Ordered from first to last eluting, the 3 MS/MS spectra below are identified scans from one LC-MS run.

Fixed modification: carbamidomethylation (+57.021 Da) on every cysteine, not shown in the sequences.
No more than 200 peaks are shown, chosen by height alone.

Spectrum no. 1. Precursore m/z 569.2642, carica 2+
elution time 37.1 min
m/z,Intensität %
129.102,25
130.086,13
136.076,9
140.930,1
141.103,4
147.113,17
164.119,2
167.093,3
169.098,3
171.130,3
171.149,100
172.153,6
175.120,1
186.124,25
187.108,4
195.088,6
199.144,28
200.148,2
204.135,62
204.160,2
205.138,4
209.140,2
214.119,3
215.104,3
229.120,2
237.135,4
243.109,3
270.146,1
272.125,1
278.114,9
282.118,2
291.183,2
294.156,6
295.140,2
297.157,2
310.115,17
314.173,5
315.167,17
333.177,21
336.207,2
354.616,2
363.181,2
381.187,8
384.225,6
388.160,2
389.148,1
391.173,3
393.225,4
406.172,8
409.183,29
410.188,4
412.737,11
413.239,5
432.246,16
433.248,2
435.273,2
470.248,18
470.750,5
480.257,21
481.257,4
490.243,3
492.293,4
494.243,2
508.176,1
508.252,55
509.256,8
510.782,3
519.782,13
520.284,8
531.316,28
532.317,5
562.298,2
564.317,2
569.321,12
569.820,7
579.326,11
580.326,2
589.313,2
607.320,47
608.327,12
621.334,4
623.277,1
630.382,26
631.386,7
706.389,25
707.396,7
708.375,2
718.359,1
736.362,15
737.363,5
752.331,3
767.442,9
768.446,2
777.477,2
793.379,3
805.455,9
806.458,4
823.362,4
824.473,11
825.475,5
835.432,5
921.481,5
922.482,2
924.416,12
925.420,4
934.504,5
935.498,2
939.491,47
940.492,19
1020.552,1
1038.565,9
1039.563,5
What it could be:
#1 NVTAEEMTSR [very likely]
PTMs: none
Theoretical neutral mass: 1136.5132 Da
Cleavages seen: 6 of 9
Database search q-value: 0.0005
Fragment assignments:
mz,ion
175.120,y1
186.124,a2
214.119,b2
297.157,b3-H2O
315.167,b3
494.243,y4
623.277,y5
752.331,y6
823.362,y7
924.416,y8
925.420,y8 13C
Likely also present: VVDGHVVVEGK (2+), giving y1 147.113, b2 199.144, y2 204.135, b3 314.173, y3 333.177, y4 432.246, b5 508.252, y5 531.316, b6 607.320, y6 630.382, b7 706.389, y7 767.442, b8 805.455, b9 934.504, y9 939.491, y10 1038.565

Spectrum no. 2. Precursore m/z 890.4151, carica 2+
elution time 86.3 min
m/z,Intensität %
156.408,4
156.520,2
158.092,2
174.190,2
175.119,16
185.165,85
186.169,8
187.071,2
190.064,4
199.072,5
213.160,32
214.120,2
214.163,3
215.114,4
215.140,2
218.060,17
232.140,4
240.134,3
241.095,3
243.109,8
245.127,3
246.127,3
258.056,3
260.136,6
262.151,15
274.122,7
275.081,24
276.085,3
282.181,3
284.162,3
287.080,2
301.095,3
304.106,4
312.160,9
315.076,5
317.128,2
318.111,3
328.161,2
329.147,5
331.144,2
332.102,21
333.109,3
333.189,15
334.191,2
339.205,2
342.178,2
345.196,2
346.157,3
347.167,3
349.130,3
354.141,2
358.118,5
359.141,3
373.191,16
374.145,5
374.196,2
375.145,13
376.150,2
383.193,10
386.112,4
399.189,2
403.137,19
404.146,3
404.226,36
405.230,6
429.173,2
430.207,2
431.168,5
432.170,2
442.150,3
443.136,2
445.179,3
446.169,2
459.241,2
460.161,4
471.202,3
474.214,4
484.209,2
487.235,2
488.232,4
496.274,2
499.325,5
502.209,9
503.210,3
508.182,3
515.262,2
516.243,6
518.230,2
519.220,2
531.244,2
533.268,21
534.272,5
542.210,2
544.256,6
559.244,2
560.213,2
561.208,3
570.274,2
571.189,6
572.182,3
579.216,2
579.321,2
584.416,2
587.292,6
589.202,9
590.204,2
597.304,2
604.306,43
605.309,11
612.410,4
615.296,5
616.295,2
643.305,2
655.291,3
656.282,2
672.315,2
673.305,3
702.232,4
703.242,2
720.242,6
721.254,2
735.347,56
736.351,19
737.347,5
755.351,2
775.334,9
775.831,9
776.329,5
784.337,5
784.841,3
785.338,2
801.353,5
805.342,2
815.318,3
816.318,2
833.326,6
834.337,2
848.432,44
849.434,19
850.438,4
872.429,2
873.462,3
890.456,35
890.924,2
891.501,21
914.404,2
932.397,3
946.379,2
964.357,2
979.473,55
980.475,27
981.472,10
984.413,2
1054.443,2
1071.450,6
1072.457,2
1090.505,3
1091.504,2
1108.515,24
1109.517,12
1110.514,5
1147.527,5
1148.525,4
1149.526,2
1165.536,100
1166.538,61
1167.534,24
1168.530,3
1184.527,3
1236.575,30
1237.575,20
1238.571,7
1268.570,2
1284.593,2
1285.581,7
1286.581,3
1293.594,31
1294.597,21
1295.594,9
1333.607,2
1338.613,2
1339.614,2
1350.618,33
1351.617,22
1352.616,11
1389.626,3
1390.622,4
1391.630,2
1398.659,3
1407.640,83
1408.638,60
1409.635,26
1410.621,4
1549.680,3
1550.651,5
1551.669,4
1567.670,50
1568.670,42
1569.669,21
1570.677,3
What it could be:
#1 VICGGGAGEMLMAEAASR [near certain]
PTMs: only the fixed ones
Theoretical neutral mass: 1778.8114 Da
Cleavages seen: 16 of 17
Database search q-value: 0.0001
Fragment assignments:
mz,ion
158.092,y1-NH3
175.119,y1
185.165,a2
186.169,a2 13C
187.071,internal GE
190.064,internal CG-CO
213.160,b2
214.163,b2 13C
218.060,internal CG
243.109,internal GGGA
245.127,y2-NH3
246.127,internal IC-CO
262.151,y2
274.122,internal IC
275.081,internal CGG
276.085,internal CGG 13C
318.111,internal GEM
331.144,internal ICG
332.102,internal CGGG
333.189,y3
334.191,y3 13C
345.196,a3
373.191,b3
374.196,b3 13C
404.226,y4
405.230,y4 13C
459.241,a5
487.235,b5
515.262,y5-H2O
516.243,y5-NH3
533.268,y5
534.272,y5 13C
544.256,b6
604.306,y6
605.309,y6 13C
615.296,b7
616.295,b7 13C
672.315,b8
735.347,y7
736.351,y7 13C
737.347,y7 13C2
775.334,y16-H2O^2+
775.831,y16-NH3^2+
776.329,y16-NH3^2+ 13C
784.337,y16^2+
784.841,y16^2+ 13C
785.338,y16^2+ 13C2
801.353,b9
848.432,y8
849.434,y8 13C
850.438,y8 13C2
932.397,b10
979.473,y9
980.475,y9 13C
981.472,y9 13C2
1090.505,y10-H2O
1091.504,y10-H2O 13C
1108.515,y10
1109.517,y10 13C
1110.514,y10 13C2
1147.527,y11-H2O
1148.525,y11-H2O 13C
1149.526,y11-H2O 13C2
1165.536,y11
1166.538,y11 13C
1167.534,y11 13C2
1168.530,y11 13C3
1236.575,y12
1237.575,y12 13C
1238.571,y12 13C2
1293.594,y13
1294.597,y13 13C
1295.594,y13 13C2
1350.618,y14
1351.617,y14 13C
1352.616,y14 13C2
1389.626,y15-H2O
1390.622,y15-NH3
1391.630,y15-NH3 13C
1407.640,y15
1408.638,y15 13C
1409.635,y15 13C2
1550.651,y16-NH3
1567.670,y16
1568.670,y16 13C
1569.669,y16 13C2
1570.677,y16 13C3

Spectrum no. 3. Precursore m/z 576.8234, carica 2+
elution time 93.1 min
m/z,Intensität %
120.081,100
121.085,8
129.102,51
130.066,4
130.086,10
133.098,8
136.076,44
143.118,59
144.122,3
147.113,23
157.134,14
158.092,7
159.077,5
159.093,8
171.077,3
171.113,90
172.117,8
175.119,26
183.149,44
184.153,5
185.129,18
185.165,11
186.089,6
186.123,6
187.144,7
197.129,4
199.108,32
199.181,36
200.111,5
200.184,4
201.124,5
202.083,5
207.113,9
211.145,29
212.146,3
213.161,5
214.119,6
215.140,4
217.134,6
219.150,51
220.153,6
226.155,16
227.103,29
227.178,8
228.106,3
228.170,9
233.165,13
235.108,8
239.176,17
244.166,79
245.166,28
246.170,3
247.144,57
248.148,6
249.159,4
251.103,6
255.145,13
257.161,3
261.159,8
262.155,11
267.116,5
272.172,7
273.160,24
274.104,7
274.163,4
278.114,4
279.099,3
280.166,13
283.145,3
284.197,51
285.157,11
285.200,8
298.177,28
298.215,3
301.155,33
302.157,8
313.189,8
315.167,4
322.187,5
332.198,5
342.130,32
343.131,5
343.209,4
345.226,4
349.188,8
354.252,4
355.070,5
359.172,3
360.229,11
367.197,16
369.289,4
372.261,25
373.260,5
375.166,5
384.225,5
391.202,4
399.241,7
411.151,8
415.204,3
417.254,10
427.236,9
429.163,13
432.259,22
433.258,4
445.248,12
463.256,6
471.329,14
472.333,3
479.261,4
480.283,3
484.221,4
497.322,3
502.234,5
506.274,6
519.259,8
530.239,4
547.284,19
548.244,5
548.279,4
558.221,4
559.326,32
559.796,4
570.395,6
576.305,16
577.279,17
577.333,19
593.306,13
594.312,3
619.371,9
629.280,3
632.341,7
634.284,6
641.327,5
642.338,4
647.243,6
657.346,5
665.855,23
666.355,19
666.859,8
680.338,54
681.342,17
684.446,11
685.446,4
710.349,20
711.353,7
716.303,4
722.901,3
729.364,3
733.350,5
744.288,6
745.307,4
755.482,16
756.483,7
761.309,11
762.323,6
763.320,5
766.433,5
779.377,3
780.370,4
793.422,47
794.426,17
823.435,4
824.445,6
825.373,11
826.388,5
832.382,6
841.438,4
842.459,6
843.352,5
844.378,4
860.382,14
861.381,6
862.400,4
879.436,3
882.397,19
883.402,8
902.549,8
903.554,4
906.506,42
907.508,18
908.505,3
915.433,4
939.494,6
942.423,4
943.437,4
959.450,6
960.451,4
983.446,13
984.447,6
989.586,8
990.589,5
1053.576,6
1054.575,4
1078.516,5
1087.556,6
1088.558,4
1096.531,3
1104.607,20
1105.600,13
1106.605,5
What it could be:
#1 VFLLSSYAPR [near certain]
PTMs: none
Theoretical neutral mass: 1151.6339 Da
Cleavages seen: 9 of 9
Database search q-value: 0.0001
Fragment assignments:
mz,ion
120.081,Imm-F
121.085,Imm-F 13C
136.076,Imm-Y
158.092,y1-NH3
175.119,y1
219.150,a2
220.153,a2 13C
247.144,b2
248.148,b2 13C
255.145,y2-NH3
272.172,y2
343.209,y3
360.229,b3
445.248,y8-NH3^2+
506.274,y4
593.306,y5
594.312,y5 13C
680.338,y6
681.342,y6 13C
793.422,y7
794.426,y7 13C
906.506,y8
907.508,y8 13C
908.505,y8 13C2
1053.576,y9
1054.575,y9 13C
Likely also present: VALLPEDSFANVVKPK (3+), giving y1 147.113, b2 171.113, y2 244.166, b3 284.197, y3 372.261, y4 471.329, y5 570.395, y6 684.446, y7 755.482, y8 902.549, y9 989.586, y10 1104.607

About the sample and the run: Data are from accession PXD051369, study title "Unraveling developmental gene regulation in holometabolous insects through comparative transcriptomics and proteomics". The sample material stems from Bombyx mori. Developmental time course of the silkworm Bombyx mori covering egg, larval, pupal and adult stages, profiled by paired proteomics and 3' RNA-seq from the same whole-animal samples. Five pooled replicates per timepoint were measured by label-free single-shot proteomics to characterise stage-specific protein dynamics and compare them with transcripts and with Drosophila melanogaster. The sample: material: whole animal; time: egg, freshly laid (white); stage: egg. Cleaved with trypsin. Instrument: Orbitrap Exploris 480; fragmentation: HCD.